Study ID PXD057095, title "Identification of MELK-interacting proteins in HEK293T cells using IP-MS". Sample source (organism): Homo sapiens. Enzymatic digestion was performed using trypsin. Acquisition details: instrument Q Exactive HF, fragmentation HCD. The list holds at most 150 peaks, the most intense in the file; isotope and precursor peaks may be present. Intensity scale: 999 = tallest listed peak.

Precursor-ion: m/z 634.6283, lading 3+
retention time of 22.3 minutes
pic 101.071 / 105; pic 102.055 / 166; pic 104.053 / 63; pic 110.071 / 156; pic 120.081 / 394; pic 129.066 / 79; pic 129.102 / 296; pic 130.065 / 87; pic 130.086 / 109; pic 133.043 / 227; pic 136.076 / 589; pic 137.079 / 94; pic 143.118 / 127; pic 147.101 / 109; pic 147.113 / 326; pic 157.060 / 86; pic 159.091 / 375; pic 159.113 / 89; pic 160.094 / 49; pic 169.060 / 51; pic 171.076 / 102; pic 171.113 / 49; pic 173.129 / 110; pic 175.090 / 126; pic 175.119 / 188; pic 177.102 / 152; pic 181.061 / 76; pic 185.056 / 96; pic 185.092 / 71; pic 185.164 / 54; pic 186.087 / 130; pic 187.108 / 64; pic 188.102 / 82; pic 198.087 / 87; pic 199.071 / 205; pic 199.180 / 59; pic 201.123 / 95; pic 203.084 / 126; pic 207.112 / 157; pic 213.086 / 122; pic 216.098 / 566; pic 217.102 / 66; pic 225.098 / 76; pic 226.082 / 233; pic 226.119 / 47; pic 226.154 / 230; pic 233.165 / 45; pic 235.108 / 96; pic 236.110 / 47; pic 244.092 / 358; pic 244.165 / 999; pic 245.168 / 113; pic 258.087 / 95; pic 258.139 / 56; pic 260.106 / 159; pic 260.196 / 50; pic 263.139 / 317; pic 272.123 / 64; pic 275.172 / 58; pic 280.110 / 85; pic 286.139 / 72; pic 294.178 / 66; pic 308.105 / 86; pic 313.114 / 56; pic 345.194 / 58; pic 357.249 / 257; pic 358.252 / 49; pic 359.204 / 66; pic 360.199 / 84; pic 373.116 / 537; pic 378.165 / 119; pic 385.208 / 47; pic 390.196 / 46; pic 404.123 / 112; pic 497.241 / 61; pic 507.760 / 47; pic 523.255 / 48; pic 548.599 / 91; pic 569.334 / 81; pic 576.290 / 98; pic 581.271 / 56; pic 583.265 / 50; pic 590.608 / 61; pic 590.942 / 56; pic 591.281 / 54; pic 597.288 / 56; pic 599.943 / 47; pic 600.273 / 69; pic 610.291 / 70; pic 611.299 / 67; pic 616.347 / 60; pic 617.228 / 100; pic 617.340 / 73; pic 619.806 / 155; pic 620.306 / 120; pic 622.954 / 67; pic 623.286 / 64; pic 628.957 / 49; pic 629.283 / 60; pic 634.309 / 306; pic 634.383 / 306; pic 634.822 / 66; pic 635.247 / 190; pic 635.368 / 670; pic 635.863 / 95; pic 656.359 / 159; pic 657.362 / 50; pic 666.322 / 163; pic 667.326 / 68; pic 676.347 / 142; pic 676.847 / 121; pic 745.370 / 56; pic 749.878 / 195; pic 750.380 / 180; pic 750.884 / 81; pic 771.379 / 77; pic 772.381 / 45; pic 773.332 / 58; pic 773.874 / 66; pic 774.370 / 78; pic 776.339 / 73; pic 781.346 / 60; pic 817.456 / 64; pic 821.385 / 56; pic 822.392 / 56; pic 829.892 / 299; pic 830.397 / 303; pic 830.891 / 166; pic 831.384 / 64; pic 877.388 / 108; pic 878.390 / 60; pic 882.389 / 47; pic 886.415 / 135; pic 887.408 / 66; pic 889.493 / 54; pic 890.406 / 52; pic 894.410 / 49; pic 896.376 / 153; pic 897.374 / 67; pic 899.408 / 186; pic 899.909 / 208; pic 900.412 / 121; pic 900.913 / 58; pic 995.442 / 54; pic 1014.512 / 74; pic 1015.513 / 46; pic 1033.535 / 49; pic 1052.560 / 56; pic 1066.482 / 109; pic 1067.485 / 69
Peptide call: NEC[+57.0215]FLSHKDDSPDLPK
Chance of being right: 99%
Chemical formula: C81H124N22O29S
Monoisotopic mass: 1900.8625 Da
Bonds covered: 14 of 15
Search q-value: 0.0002
Protein match: Albumin (ALB, P02769)
Observed mass: 1900.863 Da
Residues the ladder does not order: P12-D13
Explained peaks:
102.055	immonium E
110.071	immonium H
120.081	immonium F
129.102	y1-H2O
130.086	y1-NH3
133.043	immonium C(cam)
147.113	y1
216.098	a2
217.102	a2 isotope
226.082	b2-H2O
226.154	y2-H2O
244.092	b2
244.165	y2
245.168	y2 isotope
357.249	y3
358.252	y3 isotope
404.123	b3
507.760	y9++
569.334	y5
576.290	y10++
619.806	y11++
620.306	y11++ isotope
628.957	precursor-NH3+++
656.359	y6
657.362	y6 isotope
676.347	y12++
676.847	y12++ isotope
749.878	y13++
750.380	y13++ isotope
750.884	y13++ 2nd isotope
771.379	y7
772.381	y7 isotope
821.385	y14-NH3++
829.892	y14++
830.397	y14++ isotope
830.891	y14++ 2nd isotope
886.415	y8
894.410	y15++
1014.512	y9
1015.513	y9 isotope